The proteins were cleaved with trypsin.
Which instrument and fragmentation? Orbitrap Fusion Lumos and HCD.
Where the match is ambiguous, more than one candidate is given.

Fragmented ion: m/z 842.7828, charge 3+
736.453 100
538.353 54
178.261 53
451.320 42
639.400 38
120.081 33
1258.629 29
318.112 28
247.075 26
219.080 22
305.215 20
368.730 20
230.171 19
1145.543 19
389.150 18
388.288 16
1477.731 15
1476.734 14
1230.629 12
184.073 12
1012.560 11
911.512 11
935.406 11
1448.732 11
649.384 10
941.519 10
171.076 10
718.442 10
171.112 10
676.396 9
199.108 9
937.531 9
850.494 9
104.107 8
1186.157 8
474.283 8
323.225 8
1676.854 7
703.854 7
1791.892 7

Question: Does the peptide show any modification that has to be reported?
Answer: Yes, it carries a TMTpro tag on K20.

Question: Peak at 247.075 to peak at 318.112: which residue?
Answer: The distance between the peaks is 71.037, which fits the residue mass of alanine (A), 71.037.

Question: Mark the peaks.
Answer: [(451.320, "y1"), (538.353, "y2"), (639.400, "y3"), (736.453, "y4"), (368.730, "y4^2"), (850.494, "y5"), (937.531, "y6"), (247.075, "b2"), (318.112, "b3"), (389.150, "b4"), (935.406, "b8"), (1145.543, "b10"), (1258.629, "b11"), (1476.734, "b13"), (1676.854, "b15"), (718.442, "y4-H2O"), (219.080, "a2"), (1230.629, "a11"), (1448.732, "a13"), (171.112, "int. PT-CO"), (199.108, "int. PT"), (120.081, "Imm-F"), (305.215, "intact tag"), (1477.731, "b13 isotope")]

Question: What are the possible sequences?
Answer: DMAAFNERPIIFALSNPTSK(tmtpro)
Chance of being right: 0.99

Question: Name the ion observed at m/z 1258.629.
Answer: The ion observed at m/z 1258.629 is b11. It represents the first 11 residues (DMAAFNERPII), charge 1+.

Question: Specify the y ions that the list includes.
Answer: y1, y2, y3, y4, y5 and y6.

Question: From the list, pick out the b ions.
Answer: b2, b3, b4, b8, b10, b11, b13 and b15.